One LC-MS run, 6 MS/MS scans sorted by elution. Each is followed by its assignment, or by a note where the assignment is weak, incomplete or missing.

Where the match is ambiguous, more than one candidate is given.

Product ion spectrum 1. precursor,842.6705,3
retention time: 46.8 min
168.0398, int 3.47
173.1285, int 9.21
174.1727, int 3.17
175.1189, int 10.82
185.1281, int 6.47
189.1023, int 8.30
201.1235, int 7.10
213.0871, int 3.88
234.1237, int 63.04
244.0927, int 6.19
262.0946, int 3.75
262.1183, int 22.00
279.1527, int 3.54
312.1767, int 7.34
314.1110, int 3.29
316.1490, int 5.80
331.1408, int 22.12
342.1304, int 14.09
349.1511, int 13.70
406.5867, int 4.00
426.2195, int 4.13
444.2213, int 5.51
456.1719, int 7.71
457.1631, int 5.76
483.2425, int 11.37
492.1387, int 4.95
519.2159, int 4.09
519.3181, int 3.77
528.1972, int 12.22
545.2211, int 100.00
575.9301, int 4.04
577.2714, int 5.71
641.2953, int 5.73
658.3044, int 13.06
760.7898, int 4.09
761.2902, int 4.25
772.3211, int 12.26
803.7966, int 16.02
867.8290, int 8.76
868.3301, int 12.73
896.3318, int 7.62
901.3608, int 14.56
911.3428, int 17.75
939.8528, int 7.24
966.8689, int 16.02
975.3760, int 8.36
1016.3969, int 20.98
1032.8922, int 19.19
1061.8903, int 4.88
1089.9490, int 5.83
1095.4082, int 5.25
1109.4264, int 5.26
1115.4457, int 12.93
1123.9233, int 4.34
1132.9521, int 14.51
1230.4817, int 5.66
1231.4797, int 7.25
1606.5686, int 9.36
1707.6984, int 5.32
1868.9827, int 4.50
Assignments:
int(SL-CO): 173.13
y1: 175.12
int(SL): 201.12
a2: 234.12
int(DQ): 244.09
b2: 262.12
y2: 312.18
int(SLD): 316.15
b3-H2O: 331.14
b3: 349.15
y3: 426.22
b4-H2O: 444.22
y4: 483.24
int(SC(+57.02)ED): 492.14
b5: 577.27
y6: 772.32
y13++: 803.80
y15++: 867.83
y15++ M+1: 868.33
y7: 901.36
y16++: 911.34
y17-NH3++: 966.87
y17++: 975.38
y8: 1016.40
y18++: 1032.89
y9: 1115.45
y20-H2O++: 1123.92
y20++: 1132.95
y10: 1230.48
y10 M+1: 1231.48
y13: 1606.57
Top candidate: (+57.02)-GFSLDQSGASC(+57.02)EDVDEC(+57.02)EGNHR
ID confidence: leaning, 70%
Neutral mass: 2524.990 Da

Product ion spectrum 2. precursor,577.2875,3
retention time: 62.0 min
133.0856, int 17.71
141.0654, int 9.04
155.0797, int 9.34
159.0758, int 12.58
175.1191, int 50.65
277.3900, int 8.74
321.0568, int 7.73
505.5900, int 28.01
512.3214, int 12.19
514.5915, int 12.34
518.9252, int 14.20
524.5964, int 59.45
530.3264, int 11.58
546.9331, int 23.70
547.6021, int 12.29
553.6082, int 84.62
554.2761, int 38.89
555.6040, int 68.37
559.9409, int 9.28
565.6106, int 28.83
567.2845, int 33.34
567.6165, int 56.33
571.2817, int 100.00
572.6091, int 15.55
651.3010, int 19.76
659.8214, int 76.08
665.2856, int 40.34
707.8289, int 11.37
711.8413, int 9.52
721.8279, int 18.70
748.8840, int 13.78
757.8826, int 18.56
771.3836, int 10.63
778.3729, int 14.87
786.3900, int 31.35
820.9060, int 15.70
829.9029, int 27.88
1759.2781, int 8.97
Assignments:
b2-H2O: 141.07
b2: 159.08
y1: 175.12
y14+++: 505.59
y4-H2O: 512.32
y15+++: 524.60
y4: 530.33
y16+++: 553.61
parent-H2O+++: 571.28
y12-NH3++: 651.30
y12++: 659.82
y14-H2O++: 748.88
y14++: 757.88
y15++: 786.39
y16-H2O++: 820.91
y16++: 829.90
Top candidate: ASGPVPVPSGPSEELLR and a calcium ion in place of two protons (+37.947 Da), position not fixed by the fragments
ID confidence: tentative, 40%
Neutral mass: 1728.841 Da

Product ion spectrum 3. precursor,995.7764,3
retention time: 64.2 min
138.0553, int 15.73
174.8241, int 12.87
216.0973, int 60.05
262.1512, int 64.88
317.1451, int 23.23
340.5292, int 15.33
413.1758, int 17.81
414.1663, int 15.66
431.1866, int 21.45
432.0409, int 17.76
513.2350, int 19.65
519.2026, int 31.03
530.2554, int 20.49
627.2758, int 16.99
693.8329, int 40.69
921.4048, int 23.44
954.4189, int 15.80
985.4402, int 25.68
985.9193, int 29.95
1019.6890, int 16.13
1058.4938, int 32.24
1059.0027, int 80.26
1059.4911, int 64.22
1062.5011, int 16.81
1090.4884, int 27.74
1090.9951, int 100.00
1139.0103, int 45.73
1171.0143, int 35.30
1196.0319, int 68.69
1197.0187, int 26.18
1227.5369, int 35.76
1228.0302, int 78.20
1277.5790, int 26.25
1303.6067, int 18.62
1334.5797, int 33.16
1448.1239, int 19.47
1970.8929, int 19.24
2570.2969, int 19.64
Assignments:
b2: 216.10
y2: 262.15
b3: 317.15
b4-H2O: 413.18
b4: 431.19
b5-NH3: 513.24
b5: 530.26
b6-NH3: 627.28
y12++: 693.83
y18-CH4SO++: 1058.49
y18-CH4SO++ M+1: 1059.00
y18++: 1090.49
y18++ M+1: 1091.00
y20++: 1227.54
y20++ M+1: 1228.03
Top candidate: TNTNVNC(+57.02)PIEC(+57.02)FM(+15.99)PLDVQADRDDSR via the M+2 peak
ID confidence: leaning, 65%
Other possibilities: TNTNVNC(+57.02)P(+15.99)IEC(+57.02)FMPLDVQADRDDSR via the M+2 peak (doubtful, 15%); TNTNVNC(+57.02)PIEC(+57.02)FM(+15.99)PLDVQ(+0.98)ADRDDSR via the M+1 peak (doubtful, 5%)
Neutral mass: 2984.307 Da (M+2 peak)

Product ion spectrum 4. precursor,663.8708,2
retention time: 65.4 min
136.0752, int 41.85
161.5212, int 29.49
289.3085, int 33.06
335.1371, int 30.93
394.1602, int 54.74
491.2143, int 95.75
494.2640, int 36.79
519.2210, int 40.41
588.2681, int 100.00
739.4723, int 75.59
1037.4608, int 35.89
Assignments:
immonium Y: 136.08
y3: 394.16
y4: 491.21
y5: 588.27
b7: 739.47
Top candidate: LKVLDGIPPPYD
ID confidence: fairly confident, 90%
Neutral mass: 1325.727 Da; Specificity: one end was not made by the enzyme

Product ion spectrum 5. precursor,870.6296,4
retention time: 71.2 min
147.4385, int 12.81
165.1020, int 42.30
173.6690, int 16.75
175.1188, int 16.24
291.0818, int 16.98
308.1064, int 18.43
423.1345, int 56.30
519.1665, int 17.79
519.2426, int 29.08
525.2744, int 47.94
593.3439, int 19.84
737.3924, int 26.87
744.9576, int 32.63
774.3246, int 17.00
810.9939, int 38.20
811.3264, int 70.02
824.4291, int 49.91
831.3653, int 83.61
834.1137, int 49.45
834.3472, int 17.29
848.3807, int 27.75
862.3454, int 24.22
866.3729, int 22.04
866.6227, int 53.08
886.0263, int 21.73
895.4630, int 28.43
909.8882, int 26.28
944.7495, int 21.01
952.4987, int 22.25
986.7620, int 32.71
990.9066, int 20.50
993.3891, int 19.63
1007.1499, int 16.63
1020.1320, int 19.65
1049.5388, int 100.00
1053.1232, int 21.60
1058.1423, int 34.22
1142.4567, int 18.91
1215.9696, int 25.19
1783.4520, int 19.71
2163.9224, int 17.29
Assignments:
y1: 175.12
b2: 308.11
b3: 423.13
y11++: 525.27
y5: 593.34
y7: 737.39
y8: 824.43
parent-NH3++++: 866.37
parent-NH3++++ M+1: 866.62
y9: 895.46
y10: 952.50
y26+++: 986.76
y18++: 990.91
y11: 1049.54
y28+++: 1058.14
b19++: 1215.97
Top candidate: FC(+57.02)DVKDETYDLLYQQC(+57.02)DAQPGASGSGVYVR + a potassium ion in place of a proton (+37.956 Da) (site open)
ID confidence: tentative, 40%
Neutral mass: 3478.489 Da

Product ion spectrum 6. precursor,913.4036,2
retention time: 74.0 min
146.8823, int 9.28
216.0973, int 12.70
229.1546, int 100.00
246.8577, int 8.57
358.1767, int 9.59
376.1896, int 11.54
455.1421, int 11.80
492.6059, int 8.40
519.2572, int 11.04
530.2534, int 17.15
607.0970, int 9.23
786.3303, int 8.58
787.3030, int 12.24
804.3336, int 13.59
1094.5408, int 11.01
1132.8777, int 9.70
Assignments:
b2: 216.10
y2: 229.15
y3-H2O: 358.18
y3: 376.19
int(C(+57.02)FM(+15.99)): 455.14
b5: 530.25
b7-NH3: 787.30
b7: 804.33
Top candidate: TNTNVNC(+57.02)PIEC(+57.02)FM(+15.99)PL
ID confidence: fairly confident, 90%
Neutral mass: 1824.793 Da; Specificity: one end was not made by the enzyme

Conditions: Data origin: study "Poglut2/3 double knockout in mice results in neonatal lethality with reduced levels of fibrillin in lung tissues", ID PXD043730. The sample was prepared from Mus musculus. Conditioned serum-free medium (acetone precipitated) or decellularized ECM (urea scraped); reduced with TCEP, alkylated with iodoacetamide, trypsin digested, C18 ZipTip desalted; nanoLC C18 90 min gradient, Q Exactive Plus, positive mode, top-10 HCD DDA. Proteins were cut into peptides with trypsin. Fragmentation: HCD.